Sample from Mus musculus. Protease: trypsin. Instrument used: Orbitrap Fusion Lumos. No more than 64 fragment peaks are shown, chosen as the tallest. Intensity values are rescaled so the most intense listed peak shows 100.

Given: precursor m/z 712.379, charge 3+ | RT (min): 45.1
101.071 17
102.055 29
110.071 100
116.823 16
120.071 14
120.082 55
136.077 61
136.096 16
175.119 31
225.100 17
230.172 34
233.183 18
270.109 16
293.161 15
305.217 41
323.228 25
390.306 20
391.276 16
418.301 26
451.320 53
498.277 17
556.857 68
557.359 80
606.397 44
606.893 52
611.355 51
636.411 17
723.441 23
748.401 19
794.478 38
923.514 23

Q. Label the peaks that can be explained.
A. y1 +K[+304.2071] at 451.320, y2 +C[+57.0215] at 611.355, y3 +H at 748.401, b1 +[+304.2071]-L at 418.301, b3 +FA at 636.411, b4 +S at 723.441, b5 +A at 794.478, b6 +E at 923.514, a1 at 390.306, SH internal at 225.100, immonium E at 102.055, immonium H at 110.071, immonium F at 120.082, intact tag at 305.217

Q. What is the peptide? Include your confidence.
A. [+304.2071]-LFASAEETFSHC[+57.0215]K[+304.2071]
Reliability: 99%

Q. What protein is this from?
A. Protein arginine N-methyltransferase 3 (Prmt3, Q922H1), residues 54 to 66.

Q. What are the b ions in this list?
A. b1, b3, b4, b5 and b6.

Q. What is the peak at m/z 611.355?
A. That's y2 at m/z 611.355, in other words the last 2 residues (CK), charge 1+.

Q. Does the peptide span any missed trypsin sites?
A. Missed sites: 0.